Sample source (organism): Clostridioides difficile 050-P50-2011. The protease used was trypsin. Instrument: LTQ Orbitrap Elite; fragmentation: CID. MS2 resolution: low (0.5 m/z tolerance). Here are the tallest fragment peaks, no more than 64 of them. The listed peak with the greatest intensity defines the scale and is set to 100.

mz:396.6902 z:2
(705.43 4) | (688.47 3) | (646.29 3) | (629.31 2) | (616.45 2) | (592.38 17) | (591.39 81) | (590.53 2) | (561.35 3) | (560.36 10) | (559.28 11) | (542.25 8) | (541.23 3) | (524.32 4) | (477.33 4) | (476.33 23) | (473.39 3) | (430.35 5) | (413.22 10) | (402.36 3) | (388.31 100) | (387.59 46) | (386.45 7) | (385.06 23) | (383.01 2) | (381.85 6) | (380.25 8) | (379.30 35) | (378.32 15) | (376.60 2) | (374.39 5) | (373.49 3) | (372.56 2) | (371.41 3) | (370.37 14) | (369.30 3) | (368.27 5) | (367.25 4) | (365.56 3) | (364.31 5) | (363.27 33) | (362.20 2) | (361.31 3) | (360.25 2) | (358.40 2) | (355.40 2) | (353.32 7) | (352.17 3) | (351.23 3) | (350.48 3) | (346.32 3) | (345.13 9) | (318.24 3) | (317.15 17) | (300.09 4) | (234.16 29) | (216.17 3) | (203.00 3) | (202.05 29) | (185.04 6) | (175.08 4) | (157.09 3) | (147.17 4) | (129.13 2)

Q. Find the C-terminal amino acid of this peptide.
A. The residue is lysine (K).

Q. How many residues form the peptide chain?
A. 7 residues in total.

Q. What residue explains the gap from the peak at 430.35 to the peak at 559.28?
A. Observed 128.93, residue mass 129.04, matched to glutamate (E).

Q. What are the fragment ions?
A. y1 = 147.17 | y2 = 234.16 | y3 = 363.27 | y4 = 476.33 | y5 = 591.39 | y6 = 705.43 | b2 = 202.05 | b3 = 317.15 | b4 = 430.35 | b5 = 559.28 | b6 = 646.29 | y1-H2O = 129.13 | y2-H2O = 216.17 | y3-H2O = 345.13 | b2-NH3 = 185.04 | b3-NH3 = 300.09 | b4-NH3 = 413.22 | b5-H2O = 541.23 | b5-NH3 = 542.25 | b6-NH3 = 629.31 | p-H2O 2+ = 387.59 | y3 iso1 = 364.31 | y4 iso1 = 477.33 | y5 iso1 = 592.38

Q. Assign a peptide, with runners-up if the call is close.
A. SNDIESK
P(correct): 99%

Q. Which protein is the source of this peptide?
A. SPOR domain-containing protein (KRQ00_003633, A0A9P4DBA7), residues 248 to 254; the same sequence is also encoded elsewhere (other genes: 7).